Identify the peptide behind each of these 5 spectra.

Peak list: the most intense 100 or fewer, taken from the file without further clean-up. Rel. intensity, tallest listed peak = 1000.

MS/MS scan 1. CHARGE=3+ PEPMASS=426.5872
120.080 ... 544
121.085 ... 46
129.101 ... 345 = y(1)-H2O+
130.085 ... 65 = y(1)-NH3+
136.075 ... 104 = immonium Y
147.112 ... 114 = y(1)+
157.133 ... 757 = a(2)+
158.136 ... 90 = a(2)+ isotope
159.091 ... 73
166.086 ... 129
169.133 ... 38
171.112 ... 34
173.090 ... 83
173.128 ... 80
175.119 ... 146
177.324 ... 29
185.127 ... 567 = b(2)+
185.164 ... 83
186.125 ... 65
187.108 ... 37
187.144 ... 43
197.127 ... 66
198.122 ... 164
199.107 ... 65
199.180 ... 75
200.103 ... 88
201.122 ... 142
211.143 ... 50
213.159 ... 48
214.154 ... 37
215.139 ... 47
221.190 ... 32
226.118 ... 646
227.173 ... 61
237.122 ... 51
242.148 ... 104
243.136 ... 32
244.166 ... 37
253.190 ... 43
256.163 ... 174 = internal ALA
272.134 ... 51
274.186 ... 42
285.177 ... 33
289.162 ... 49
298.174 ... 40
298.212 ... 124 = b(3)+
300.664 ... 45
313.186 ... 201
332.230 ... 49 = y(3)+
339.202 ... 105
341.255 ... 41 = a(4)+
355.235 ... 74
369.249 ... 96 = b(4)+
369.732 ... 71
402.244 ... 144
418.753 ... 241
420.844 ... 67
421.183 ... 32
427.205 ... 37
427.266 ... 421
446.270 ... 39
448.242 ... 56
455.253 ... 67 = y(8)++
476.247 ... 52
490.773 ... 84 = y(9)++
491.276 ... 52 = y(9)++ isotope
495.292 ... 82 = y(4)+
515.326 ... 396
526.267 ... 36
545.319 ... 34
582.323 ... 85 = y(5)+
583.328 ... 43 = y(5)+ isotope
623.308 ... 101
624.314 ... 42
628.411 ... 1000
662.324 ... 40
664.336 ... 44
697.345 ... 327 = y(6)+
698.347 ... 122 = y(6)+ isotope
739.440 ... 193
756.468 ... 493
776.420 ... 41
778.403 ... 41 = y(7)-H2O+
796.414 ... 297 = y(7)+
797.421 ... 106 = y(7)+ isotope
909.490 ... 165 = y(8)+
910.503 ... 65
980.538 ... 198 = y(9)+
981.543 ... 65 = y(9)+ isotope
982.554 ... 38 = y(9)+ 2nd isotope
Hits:
#1 IALALVDSYGKK [very high, 99%]
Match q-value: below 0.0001
Species: Caenorhabditis elegans
Order taken from the database: I1-A2, G10-K11

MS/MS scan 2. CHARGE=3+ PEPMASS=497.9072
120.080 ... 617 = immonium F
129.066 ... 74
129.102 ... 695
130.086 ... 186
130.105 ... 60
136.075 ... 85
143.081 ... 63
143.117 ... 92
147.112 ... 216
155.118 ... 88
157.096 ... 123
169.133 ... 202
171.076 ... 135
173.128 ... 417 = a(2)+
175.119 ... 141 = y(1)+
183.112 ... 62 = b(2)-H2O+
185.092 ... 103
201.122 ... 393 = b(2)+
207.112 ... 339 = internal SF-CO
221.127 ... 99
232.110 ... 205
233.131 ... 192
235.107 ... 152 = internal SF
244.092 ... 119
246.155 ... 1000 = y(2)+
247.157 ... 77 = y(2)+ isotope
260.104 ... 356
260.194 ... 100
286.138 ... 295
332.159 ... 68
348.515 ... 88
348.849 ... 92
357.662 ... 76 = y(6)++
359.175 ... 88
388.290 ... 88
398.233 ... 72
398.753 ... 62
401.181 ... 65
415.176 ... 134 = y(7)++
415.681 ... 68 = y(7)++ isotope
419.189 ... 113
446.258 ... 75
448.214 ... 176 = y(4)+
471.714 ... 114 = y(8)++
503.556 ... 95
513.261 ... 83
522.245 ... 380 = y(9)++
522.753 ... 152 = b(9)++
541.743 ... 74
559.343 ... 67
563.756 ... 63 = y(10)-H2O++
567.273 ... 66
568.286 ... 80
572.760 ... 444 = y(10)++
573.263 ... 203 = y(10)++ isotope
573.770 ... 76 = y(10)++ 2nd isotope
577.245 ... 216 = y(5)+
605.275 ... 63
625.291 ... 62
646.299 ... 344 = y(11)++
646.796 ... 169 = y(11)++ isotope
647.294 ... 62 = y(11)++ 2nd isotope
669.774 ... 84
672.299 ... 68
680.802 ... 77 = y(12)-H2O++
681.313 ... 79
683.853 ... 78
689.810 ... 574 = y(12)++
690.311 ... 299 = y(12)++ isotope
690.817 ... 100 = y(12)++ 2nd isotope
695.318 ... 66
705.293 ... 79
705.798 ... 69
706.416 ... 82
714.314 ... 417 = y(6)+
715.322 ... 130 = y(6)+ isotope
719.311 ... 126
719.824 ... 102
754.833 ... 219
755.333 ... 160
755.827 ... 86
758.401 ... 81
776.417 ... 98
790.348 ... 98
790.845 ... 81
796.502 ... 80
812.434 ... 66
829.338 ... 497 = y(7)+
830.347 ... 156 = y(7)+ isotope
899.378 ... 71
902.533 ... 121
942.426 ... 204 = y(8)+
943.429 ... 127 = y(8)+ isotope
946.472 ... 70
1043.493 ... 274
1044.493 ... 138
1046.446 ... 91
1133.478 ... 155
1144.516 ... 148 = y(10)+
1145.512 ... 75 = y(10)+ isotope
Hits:
#1 ISFTTLDHESDAR [very high, 99%]
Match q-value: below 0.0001
Species: Caenorhabditis elegans
Order taken from the database: S10-D11

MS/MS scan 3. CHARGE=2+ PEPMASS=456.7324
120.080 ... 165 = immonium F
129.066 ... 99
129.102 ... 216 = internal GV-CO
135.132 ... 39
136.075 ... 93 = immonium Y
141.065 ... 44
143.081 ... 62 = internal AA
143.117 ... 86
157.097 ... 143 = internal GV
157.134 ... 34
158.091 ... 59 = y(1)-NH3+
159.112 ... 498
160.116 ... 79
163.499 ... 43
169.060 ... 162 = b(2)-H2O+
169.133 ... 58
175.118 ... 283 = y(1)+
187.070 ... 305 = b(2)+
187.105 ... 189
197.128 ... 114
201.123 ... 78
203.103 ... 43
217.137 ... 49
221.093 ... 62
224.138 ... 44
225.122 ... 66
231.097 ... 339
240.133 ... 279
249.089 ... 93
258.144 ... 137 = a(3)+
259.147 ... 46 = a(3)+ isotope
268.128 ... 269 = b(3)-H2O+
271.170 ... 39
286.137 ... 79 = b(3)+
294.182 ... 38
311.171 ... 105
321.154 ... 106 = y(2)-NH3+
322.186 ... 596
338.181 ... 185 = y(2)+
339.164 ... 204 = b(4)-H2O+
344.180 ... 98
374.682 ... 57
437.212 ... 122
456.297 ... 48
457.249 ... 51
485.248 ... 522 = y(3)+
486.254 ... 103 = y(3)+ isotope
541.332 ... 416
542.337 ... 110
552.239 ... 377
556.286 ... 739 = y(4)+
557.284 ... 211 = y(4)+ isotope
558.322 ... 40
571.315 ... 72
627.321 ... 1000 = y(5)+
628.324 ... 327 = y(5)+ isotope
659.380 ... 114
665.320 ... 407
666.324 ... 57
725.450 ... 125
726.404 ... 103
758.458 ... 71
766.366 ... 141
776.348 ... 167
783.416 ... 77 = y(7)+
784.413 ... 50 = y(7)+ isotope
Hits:
#1 EGVAAFYR [very high, 99%]
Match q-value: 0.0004
Species: Caenorhabditis elegans
Order taken from the database: none

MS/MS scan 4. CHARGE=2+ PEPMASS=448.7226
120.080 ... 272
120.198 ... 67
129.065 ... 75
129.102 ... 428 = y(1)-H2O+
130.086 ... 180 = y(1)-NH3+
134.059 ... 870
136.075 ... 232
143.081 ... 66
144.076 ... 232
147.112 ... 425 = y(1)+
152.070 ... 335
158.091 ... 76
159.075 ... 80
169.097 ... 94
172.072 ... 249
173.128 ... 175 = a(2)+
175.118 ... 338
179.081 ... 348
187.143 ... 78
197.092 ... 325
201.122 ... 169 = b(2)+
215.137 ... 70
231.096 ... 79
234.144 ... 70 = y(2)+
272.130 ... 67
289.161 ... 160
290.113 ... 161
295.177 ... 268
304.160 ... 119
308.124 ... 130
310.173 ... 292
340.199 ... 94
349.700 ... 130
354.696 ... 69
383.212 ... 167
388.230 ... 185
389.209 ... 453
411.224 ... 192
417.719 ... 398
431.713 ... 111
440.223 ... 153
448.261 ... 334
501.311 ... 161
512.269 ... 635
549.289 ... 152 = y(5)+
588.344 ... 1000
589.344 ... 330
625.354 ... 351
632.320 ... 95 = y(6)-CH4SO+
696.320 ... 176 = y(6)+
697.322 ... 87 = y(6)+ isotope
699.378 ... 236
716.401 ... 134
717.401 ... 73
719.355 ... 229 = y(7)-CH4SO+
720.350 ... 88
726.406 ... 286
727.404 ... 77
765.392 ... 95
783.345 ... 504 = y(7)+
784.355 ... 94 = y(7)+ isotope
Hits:
#1 LSM[Oxidation]DSLSK [high, 90%]
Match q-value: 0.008
Species: Caenorhabditis elegans
Order taken from the database: D4-L6

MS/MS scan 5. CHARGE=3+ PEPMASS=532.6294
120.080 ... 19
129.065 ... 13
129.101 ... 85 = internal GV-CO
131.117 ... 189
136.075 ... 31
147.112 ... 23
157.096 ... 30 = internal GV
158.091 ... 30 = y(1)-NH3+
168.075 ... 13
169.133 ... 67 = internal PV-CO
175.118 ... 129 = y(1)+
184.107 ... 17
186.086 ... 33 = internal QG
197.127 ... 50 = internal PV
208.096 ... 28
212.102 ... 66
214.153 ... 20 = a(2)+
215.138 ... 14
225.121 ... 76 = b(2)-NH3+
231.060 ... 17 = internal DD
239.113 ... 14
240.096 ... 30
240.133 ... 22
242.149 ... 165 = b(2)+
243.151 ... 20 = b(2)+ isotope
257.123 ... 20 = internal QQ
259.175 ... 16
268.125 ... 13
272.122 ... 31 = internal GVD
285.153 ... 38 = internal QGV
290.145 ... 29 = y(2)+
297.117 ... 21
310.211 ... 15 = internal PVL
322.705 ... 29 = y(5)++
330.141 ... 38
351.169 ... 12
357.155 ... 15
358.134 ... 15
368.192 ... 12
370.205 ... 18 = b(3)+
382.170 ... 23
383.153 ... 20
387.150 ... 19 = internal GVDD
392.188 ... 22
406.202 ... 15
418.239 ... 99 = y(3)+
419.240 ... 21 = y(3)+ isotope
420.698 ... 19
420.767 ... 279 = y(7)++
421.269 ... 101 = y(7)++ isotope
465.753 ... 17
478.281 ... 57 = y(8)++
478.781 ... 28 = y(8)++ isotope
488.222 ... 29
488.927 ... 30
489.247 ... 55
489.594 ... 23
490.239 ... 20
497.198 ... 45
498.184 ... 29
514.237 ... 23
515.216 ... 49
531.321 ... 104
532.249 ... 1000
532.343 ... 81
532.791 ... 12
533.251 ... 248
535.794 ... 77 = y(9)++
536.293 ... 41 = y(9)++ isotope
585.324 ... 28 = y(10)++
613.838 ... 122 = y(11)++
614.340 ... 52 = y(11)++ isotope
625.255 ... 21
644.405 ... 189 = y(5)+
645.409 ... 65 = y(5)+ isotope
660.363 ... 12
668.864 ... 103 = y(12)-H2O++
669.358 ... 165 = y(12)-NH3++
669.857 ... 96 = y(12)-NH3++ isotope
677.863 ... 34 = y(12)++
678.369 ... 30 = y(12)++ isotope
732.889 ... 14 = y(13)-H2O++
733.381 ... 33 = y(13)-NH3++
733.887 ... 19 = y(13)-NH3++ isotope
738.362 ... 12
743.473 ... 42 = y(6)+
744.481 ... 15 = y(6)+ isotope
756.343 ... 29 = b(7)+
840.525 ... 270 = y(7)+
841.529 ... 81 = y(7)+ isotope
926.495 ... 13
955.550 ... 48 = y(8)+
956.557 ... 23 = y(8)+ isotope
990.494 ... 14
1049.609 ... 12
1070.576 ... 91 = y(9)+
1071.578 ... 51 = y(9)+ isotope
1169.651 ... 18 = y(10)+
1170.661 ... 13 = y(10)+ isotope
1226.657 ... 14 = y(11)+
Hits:
#1 LQQGVDDPVLIKDR [very high, 99%]
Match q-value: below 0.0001
Species: Caenorhabditis elegans
Order taken from the database: L1-Q2

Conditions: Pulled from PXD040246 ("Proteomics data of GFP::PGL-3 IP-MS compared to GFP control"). The sample was taken from Caenorhabditis elegans. The protease here was trypsin. Fragmentation: HCD; instrument: Orbitrap Exploris 480.